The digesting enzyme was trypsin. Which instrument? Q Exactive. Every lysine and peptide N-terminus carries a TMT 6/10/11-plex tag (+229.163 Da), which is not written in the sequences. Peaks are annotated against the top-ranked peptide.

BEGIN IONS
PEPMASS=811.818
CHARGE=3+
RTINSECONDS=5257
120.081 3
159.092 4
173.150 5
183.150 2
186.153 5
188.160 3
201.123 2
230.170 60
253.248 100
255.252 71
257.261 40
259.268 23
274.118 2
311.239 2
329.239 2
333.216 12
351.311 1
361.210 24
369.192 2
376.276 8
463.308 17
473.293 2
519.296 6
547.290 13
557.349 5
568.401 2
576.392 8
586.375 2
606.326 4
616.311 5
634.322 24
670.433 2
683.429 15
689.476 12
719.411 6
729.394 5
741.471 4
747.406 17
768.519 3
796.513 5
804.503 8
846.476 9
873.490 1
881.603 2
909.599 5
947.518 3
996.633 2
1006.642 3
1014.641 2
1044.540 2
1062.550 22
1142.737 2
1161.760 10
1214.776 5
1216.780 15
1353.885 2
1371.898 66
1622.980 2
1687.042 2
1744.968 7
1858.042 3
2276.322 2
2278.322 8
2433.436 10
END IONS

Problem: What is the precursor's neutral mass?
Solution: First m/z − 1.00728, then × 3: 2432.432 Da.

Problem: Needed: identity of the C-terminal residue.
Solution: K, lysine.

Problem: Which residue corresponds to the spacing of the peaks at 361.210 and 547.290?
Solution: The separation is 186.080, consistent with tryptophan (W) at residue mass 186.079.

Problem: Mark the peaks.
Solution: 376.28 = y_1 +K, 463.31 = y_2 +S, 576.39 = y_3 +I, 689.48 = y_4 +L, 804.50 = y_5 +D, 1161.76 = y_6 +K, 1371.90 = y_8 +PI, 1687.04 = y_11 +VTD, 361.21 = b_1 +M, 547.29 = b_2 +W, 634.32 = b_3 +S, 747.41 = b_4 +I, 846.48 = b_5 +V, 947.52 = b_6 +T, 1062.55 = b_7 +D, 1744.97 = b_11, 1858.04 = b_12 +L, 1353.89 = y_8-H2O, 616.31 = b_3-H2O, 729.39 = b_4-H2O, 1044.54 = b_7-H2O, 333.22 = a_1, 519.30 = a_2, 606.33 = a_3, 719.41 = a_4, 2433.44 = precursor, 201.12 = int(SI), 274.12 = int(WS), 473.29 = int(KD), 568.40 = int(PIK), 586.38 = int(IKD), 683.43 = int(DPIK), 796.51 = int(PIKDL), 909.60 = int(PIKDLI), 159.09 = Imm-W, 230.17 = whole tag

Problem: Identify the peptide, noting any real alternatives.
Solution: MWSIVTDPIKDLISK (very high, 99%)

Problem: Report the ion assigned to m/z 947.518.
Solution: The ion at m/z 947.518 is b_6, corresponding to the first 6 residues (MWSIVT), charge 1+.

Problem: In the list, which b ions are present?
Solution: b1, b2, b3, b4, b5, b6, b7, b11 and b12.